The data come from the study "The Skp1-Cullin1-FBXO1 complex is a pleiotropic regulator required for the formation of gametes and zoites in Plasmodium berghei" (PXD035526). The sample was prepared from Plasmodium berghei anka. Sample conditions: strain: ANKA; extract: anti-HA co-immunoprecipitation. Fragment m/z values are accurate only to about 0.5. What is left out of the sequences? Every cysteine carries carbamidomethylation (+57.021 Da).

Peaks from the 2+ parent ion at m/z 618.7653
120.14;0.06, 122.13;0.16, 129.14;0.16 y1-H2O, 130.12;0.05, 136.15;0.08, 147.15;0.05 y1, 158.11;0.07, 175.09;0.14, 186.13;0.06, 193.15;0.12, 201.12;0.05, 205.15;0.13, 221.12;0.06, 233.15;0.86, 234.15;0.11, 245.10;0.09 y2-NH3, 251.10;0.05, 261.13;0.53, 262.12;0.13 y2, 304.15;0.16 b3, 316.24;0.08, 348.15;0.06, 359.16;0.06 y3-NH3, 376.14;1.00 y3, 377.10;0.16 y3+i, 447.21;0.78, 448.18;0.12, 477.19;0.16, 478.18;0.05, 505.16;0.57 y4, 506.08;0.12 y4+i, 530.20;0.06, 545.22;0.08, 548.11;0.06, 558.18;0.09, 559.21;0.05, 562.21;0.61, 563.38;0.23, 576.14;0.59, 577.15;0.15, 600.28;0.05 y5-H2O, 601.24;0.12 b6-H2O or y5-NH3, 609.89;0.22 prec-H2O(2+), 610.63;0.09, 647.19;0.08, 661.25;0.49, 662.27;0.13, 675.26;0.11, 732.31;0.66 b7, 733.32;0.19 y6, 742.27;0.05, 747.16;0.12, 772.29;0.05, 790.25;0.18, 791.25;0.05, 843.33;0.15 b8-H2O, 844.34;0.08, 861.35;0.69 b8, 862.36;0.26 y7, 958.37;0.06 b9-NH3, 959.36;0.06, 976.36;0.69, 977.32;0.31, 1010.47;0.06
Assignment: DTSAEN[+0.9840]IENN[+0.9840]K
Confidence: 60%
Not ruled out: DTSAEN[+0.9840]IEN[+0.9840]NK (25%); DTSAENIEN[+0.9840]N[+0.9840]K (10%)
The peaks do not settle the modification site.
Precursor neutral mass: 1235.516 Da